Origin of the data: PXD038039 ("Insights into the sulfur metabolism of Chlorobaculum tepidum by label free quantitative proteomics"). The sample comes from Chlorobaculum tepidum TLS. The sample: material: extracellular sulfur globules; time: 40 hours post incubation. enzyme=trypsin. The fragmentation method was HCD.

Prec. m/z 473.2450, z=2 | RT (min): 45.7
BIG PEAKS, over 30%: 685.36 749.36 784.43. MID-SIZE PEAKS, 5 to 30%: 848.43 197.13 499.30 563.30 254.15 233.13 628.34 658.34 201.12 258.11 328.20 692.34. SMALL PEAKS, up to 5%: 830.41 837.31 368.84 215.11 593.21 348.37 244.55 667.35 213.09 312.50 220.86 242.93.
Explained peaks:
197.13 b2
215.11 y2-NH3
254.15 b3
258.11 int(GEA)
328.20 y3-NH3
499.30 y5-CH4SO
563.30 y5
628.34 y6-CH4SO
685.36 y7-CH4SO
692.34 y6
749.36 y7
784.43 y8-CH4SO
848.43 y8
Shortlist:
* PVGEAM[Oxidation]LGR, probability 99%
Theoretical neutral mass: 944.4750 Da | Error: +0.5 ppm | Bonds covered: 4 of 8 | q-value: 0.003 | Measured neutral mass: 944.475 Da